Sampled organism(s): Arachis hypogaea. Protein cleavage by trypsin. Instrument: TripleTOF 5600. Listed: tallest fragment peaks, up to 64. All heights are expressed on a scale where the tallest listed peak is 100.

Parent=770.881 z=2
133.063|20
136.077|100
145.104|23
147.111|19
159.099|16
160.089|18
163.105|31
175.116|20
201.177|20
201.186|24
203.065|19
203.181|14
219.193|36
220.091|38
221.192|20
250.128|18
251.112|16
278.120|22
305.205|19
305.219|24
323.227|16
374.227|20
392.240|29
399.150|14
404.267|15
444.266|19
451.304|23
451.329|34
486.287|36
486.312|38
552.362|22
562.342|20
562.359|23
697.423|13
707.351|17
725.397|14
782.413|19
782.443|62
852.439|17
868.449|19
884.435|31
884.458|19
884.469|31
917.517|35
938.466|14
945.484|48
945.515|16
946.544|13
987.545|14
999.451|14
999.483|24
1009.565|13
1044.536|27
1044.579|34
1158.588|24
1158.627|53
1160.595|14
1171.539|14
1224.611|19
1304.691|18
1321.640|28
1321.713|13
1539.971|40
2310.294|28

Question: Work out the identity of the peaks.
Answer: 133.063: y_1, 220.091: y_2, 392.240: b_1, 562.359: b_3, 782.443: b_5, 945.515: b_6, 1044.579: b_7, 1158.627: b_8, 1321.713: b_9, 203.065: y_2-NH3, 917.517: a_6, 136.077: imm. Y

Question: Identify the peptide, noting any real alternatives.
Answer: [+304.2054]-SLGYGYVNYSN [99%]

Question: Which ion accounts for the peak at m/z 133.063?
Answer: That's y_1 at m/z 133.063, in other words the last residue (N), charge 1+.

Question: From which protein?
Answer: Polyadenylate-binding protein (Ahy_A06g030930, A0A445CXW8), residues 82 to 92 (not unique: other genes encoding it, 2).

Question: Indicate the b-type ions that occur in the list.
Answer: b1, b3, b5, b6, b7, b8 and b9.